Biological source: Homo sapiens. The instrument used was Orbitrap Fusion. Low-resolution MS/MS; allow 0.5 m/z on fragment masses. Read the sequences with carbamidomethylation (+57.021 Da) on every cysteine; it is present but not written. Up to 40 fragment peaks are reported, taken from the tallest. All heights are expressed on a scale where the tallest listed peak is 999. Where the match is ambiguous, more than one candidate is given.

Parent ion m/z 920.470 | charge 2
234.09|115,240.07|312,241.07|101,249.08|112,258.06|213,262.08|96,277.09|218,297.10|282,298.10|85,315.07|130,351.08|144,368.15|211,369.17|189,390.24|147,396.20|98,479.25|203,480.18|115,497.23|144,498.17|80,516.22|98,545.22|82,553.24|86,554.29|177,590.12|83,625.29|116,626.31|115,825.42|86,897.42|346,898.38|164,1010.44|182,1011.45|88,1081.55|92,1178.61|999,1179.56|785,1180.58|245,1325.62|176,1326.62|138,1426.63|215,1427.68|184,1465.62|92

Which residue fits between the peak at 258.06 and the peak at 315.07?
The observed gap, 57.01, agrees with the residue mass of glycine (G), 57.02.

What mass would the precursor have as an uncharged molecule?
1838.925 Da, obtained as 2 × (m/z − 1.00728).

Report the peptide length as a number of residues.
It has 18 residues.

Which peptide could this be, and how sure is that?
EQGVTFPAIGSQAAEQAK(+8.01) - almost certain, 99%

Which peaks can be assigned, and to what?
b2-18 = 240.07, b2 = 258.06, b3-18 = 297.10, b3 = 315.07, b4-18 = 396.20, b5-18 = 497.23, y5 = 554.29, y12^2+ = 590.12, y6 = 625.29, y9 = 897.42, y9 isotope = 898.38, y10 = 1010.44, y10 isotope = 1011.45, y11 = 1081.55, y12 = 1178.61, y12 isotope = 1179.56, y13 = 1325.62, y13 isotope = 1326.62, y14 = 1426.63, y14 isotope = 1427.68

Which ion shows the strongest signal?
m/z 1178.61, ion y12, the last 12 residues (PAIGSQAAEQAK), charge 1+.